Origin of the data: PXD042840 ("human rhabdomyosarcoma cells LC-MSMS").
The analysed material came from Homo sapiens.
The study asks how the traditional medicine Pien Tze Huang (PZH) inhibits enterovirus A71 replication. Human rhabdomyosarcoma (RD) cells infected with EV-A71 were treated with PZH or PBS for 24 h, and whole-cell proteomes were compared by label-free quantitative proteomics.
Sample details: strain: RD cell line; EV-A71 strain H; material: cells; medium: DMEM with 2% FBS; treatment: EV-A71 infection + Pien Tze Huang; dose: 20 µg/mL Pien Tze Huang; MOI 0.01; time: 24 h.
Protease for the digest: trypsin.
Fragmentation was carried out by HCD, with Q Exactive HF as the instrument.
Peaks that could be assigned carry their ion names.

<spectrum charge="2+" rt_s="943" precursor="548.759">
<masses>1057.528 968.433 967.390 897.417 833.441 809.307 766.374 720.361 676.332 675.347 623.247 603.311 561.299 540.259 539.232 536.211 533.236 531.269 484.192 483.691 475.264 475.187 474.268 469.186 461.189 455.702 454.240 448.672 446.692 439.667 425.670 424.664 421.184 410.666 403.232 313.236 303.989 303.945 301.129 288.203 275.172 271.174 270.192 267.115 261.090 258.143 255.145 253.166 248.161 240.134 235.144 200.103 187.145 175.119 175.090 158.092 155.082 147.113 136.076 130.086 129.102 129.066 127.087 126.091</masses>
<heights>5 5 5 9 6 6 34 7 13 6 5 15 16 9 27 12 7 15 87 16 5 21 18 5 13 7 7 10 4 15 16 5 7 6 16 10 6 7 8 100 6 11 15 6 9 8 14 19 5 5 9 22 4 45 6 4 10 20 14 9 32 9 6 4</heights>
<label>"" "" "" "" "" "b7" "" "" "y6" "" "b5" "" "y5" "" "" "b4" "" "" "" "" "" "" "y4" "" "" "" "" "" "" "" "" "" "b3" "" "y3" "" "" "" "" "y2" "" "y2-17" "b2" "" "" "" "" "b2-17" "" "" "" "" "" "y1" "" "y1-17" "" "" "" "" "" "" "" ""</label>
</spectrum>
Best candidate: LRC(triox)DSADLR
Posterior probability: 0.90
Lower-ranked matches: none close
Formula: C41H73N15O18S | Calculated mass: 1095.4979 Da | Matched intensity: 32% | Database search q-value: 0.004 | Protein match: Bcl-2-associated transcription factor 1 (BCLAF1, Q9NYF8) | Location: 686-694 | Species: Homo sapiens | Stretches of unproven order: L1-R2